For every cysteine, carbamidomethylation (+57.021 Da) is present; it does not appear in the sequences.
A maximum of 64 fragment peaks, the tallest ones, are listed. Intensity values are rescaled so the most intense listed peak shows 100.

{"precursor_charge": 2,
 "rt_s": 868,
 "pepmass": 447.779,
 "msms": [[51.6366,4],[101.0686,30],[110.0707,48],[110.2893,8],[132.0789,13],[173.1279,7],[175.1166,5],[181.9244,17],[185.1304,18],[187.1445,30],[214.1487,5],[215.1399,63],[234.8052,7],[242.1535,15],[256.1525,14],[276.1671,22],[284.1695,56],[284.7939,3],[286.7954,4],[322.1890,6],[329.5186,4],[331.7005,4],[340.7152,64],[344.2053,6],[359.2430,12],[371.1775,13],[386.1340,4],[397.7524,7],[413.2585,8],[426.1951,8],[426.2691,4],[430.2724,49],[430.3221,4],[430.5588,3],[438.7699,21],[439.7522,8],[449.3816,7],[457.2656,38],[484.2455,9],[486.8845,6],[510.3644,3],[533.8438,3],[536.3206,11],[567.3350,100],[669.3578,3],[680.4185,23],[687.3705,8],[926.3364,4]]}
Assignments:
175.1166,y1
359.2430,y3
430.2724,y4
567.3350,y5
284.1695,y5(2+)
680.4185,y6
340.7152,y6(2+)
215.1399,b2
536.3206,b5
413.2585,y4-17
187.1445,a2
438.7699,precursor-18(2+)
322.1890,int. LHA
110.0707,imm(H)
Rank 1: TLLHAALR
Confidence: near certain
PTMs: none
Formula: C40H71N13O10
Calculated monoisotopic mass: 893.5447 Da
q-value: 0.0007
Stretches of unproven order: T1-L2, A6-L7

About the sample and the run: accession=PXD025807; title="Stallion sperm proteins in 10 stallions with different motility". Taxon: Equus caballus. Recorded for this sample: material: spermatozoa; method: reversed-phase UHPLC, positive ESI, Q-TOF, auto MS/MS, label-free. Peptides were generated by digestion with trypsin. The data were collected using CID fragmentation.